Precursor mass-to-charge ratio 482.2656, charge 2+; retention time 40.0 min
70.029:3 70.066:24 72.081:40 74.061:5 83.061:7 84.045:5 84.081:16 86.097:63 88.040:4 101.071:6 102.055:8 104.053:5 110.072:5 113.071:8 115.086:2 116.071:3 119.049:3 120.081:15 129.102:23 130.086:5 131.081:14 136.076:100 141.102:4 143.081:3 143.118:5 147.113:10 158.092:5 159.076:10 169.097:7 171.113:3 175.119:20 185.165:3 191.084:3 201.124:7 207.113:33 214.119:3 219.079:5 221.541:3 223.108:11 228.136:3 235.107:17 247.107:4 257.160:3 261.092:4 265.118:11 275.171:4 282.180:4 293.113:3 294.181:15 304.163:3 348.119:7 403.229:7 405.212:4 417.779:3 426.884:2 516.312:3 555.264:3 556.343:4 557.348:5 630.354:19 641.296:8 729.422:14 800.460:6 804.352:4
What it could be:
1. YAVNIVER (confidence 99%)
Modified residues: none
Precursor mass error: -2.0 ppm
Bond coverage: 7 of 7
Observed mass: 962.517 Da
Residues whose order the peaks leave open: none
Identified fragments:
72.081 → V immonium
84.045 → E-H2O immonium
86.097 → L/I immonium
102.055 → E immonium
136.076 → Y immonium
143.118 → internal AV-CO
158.092 → y1-NH3
171.113 → internal AV
175.119 → y1
207.113 → a2
214.119 → internal VN
235.107 → b2
304.163 → y2
403.229 → y3
516.312 → y4
630.354 → y5
729.422 → y6
800.460 → y7

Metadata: Protein cleavage by trypsin. Fragmentation: HCD; instrument: Q Exactive.